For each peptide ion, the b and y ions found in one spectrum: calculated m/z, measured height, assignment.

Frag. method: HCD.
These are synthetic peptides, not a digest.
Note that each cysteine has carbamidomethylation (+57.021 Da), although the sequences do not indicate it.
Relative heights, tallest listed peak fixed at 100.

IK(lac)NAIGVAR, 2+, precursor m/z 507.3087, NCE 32
175.119	10	y1
246.156	7	y2
293.687	1	y6^2
314.207	27	b2
345.224	2	y3
384.734	1	b7^2
402.246	28	y4
420.253	1	b8^2
428.250	8	b3
450.767	14	y8^2
499.287	12	b4
515.330	17	y5
586.367	23	y6
669.393	1	b6
700.410	100	y7
839.499	1	b8
900.526	22	y8

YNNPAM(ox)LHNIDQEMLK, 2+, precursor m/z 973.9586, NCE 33
147.113	59	y1
260.197	59	y2
278.114	100	b2
391.237	35	y3
392.156	29	b3
560.246	10	b5
648.339	49	y5
707.282	19	b6
763.365	42	y6
778.384	37	y13^2
835.405	11	y14^2
876.450	15	y7
957.425	11	b8
990.492	75	y8
1071.468	16	b9
1127.551	81	y9
1184.552	11	b10
1240.635	42	y10
1387.671	13	y11
1458.708	16	y12
1555.761	26	y13

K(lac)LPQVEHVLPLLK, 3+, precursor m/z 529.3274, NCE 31
147.113	61	y1
187.144	5	y3^2
260.197	19	y2
270.163	74	b4^2
314.207	46	b2
410.276	10	y7^2
452.748	1	b7^2
470.334	42	y4
474.797	3	y8^2
524.332	5	y9^2
539.319	22	b4
558.824	5	b9^2
583.418	11	y5
588.361	11	y10^2
607.351	9	b10^2
636.887	100	y11^2
638.387	12	b5
682.486	10	y6
693.429	1	y12^2
767.430	2	b6
819.545	18	y7
948.588	7	y8
1003.557	6	b8
1047.656	15	y9

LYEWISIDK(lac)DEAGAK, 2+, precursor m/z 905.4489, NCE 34
147.113	33	y1
275.171	23	y3
277.155	36	b2
346.208	14	y4
406.197	34	b3
475.251	14	y5
592.277	22	b4
790.394	19	y7
905.421	100	y8
1105.537	71	y10
1218.621	29	y11
1404.701	12	y12

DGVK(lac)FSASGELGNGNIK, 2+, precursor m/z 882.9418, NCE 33
147.113	10	y1
173.056	7	b2
260.197	7	y2
272.124	27	b3
374.240	7	y3
431.261	17	y4
472.240	33	b4
545.304	14	y5
602.326	42	y6
619.309	6	b5
706.341	2	b6
715.410	30	y7
777.378	2	b7
825.428	2	y16^2
844.452	8	y8
901.474	37	y9
988.506	50	y10
1059.543	33	y11
1146.575	100	y12
1293.643	79	y13
1493.759	14	y14

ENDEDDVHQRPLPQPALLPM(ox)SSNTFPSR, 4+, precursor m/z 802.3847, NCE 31
175.119	21	y1
244.093	2	b2
262.151	6	y2
359.204	32	y3
506.272	23	y4
558.589	3	b14^3
570.261	100	y10^2
626.803	9	y11^2
718.216	11	b6
721.363	24	y6
722.359	8	b19^3
724.824	2	b12^2
773.350	3	b13^2
797.418	9	y21^3
808.395	7	y7
817.285	2	b7
837.379	26	b14^2
895.427	29	y8
921.424	67	b16^2
954.344	4	b8
977.966	46	b17^2
1026.496	9	y27^3
1034.508	17	b18^2
1042.462	1	y9
1082.402	4	b9
1139.515	45	y10
1448.640	5	b12

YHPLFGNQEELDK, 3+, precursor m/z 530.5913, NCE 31
147.113	88	y1
188.116	3	y3^2
262.140	83	y2
301.130	100	b2
317.158	17	y5^2
329.671	5	b5^2
375.224	35	y3
398.182	11	b3
415.203	21	b7^2
438.209	1	y7^2
504.266	48	y4
511.266	48	b4
633.309	61	y5
645.322	9	y11^2
658.335	36	b5
715.356	21	b6
761.368	10	y6
829.399	14	b7
875.411	2	y7
932.432	14	y8
957.458	19	b8
1079.500	10	y9

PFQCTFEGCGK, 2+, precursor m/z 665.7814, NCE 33
147.113	10	y1
204.134	30	y2
245.128	63	b2
364.165	29	y3
373.187	47	b3
421.186	89	y4
533.218	11	b4
543.721	4	y9^2
550.229	47	y5
617.255	2	y10^2
634.265	2	b5
697.297	44	y6
781.334	5	b6
798.345	55	y7
910.376	2	b7
958.376	100	y8
1086.434	50	y9
1233.503	54	y10

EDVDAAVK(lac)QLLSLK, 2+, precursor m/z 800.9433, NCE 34
147.113	88	y1
245.077	100	b2
260.197	29	y2
347.229	58	y3
459.172	7	b4
460.313	30	y4
573.397	15	y5
601.246	8	b6
701.456	15	y6
901.572	27	y7
1000.640	17	y8
1071.677	13	y9

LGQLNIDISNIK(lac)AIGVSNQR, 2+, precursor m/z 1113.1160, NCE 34
171.113	6	b2
175.119	27	y1
299.171	69	b3
303.178	6	y2
412.255	15	b4
417.220	6	y3
504.252	40	y4
526.298	29	b5
603.321	12	y5
639.382	11	b6
660.342	100	y6
754.409	21	b7
773.426	42	y7
844.464	64	y8
1044.580	69	y9
1157.664	21	y10
1271.707	33	y11
1358.739	89	y12
1471.823	48	y13
1586.850	81	y14
1699.934	23	y15
1813.977	16	y16

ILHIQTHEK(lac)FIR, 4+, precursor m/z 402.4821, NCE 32
175.119	100	y1
227.175	2	b2
288.203	27	y2
353.716	1	b6^2
364.234	8	b3
391.552	1	b9^3
435.271	10	y3
451.248	5	y6^2
460.918	34	y10^3
477.318	1	b4
478.270	3	b11^3
486.767	1	b8^2
498.612	45	y11^3
501.772	11	y7^2
565.801	14	y8^2
605.377	1	b5
622.343	30	y9^2
635.388	7	y4
690.873	1	y10^2
764.430	4	y5
901.489	3	y6
1002.537	4	y7

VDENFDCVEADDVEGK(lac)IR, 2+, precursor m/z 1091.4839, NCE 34
175.119	48	y1
215.103	32	b2
288.203	16	y2
344.145	17	b3
458.188	10	b4
488.319	7	y3
545.341	63	y4
605.257	11	b5
674.383	23	y5
731.846	3	y12^2
773.452	60	y6
888.479	54	y7
1003.505	39	y8
1074.543	97	y9
1203.585	100	y10
1302.654	43	y11